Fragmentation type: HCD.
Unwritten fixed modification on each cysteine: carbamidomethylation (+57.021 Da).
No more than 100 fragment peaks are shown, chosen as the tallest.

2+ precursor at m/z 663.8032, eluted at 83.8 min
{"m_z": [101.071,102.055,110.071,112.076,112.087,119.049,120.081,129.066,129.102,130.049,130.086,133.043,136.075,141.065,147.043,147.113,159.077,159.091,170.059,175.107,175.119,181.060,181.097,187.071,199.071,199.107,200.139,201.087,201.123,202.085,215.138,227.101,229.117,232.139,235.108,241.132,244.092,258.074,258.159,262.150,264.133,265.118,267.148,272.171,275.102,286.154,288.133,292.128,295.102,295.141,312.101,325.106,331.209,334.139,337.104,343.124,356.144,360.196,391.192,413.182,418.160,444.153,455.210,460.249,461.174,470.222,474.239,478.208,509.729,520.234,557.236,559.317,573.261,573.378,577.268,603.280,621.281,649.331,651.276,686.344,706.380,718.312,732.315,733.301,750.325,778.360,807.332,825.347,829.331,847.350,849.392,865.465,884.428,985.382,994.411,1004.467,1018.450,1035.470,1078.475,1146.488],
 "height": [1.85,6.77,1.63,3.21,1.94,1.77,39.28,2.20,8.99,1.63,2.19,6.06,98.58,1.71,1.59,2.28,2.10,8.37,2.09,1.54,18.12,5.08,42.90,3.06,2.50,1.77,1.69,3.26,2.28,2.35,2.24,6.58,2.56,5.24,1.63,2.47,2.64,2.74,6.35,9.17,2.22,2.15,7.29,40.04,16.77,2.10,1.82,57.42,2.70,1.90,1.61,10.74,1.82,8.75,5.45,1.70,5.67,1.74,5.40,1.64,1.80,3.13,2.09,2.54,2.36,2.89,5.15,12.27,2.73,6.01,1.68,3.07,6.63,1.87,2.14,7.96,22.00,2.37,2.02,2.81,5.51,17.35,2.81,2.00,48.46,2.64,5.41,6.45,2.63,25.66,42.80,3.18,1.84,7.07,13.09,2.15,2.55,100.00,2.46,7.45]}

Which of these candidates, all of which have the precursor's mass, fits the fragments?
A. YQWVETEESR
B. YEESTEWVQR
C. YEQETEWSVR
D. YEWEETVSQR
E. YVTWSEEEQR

Candidate A. b and y ions matched to peaks: 10 for A, 1 for B, 1 for C, 1 for D and 1 for E.

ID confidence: 0.99
Annotated peaks: {"175.12": "y1", "262.15": "y2", "391.19": "y3", "520.23": "y4", "621.28": "y5", "750.33": "y6", "849.39": "y7", "1035.47": "y8", "292.13": "b2", "478.21": "b3", "732.32": "y6-18", "733.30": "y6-17", "1018.45": "y8-17", "509.73": "y8-17^2", "573.26": "y9-18^2", "275.10": "b2-17", "264.13": "a2", "201.12": "int VE-28", "229.12": "int VE", "258.16": "int WV-28", "286.15": "int WV", "101.07": "imm. Q", "102.06": "imm. E", "112.09": "imm. R-17", "136.08": "imm. Y", "159.09": "imm. W"}